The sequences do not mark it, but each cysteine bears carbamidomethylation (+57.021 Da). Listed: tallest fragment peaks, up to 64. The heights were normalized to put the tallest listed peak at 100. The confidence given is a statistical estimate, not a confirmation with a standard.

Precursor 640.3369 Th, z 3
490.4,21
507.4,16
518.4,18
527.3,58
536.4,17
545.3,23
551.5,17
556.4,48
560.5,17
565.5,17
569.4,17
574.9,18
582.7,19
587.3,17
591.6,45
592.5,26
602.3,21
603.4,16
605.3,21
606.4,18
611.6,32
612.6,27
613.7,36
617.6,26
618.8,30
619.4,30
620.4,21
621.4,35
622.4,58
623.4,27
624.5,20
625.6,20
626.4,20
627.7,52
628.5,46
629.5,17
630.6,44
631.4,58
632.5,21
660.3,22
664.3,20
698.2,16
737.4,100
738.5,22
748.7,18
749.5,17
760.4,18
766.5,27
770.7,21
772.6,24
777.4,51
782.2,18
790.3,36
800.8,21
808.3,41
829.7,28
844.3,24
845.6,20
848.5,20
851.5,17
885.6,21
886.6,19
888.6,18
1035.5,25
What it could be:
1. EMYTLGLINFPIPGEPK: confident
Chemical formula: C90H139N19O25S
Precursor mass error: -1.1 ppm
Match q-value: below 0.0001
Measured neutral mass: 1917.989 Da
Labelled peaks:
* 737.4 = y7+
* 527.3 = y5+
* 631.4 = b11-H2O++
* 556.4 = y10++
* 591.6 = b10++
* 808.3 = b7+
* 1035.5 = b9+
* 738.5 = y7+ isotope
* 518.4 = b9++
* 748.7 = y14++
* 698.2 = y13++

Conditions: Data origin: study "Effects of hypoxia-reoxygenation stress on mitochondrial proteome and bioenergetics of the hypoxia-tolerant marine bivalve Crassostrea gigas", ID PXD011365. The origin of the sample is Magallana gigas. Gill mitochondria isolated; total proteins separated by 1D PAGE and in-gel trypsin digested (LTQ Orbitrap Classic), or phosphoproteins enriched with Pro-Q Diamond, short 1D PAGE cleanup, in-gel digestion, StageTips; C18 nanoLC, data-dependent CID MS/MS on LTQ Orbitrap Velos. Sample conditions: material: gill mitochondria; extract: phosphoprotein-enriched mitochondrial proteins. Protease used: trypsin. The fragment scans are low resolution (about ±0.5 m/z).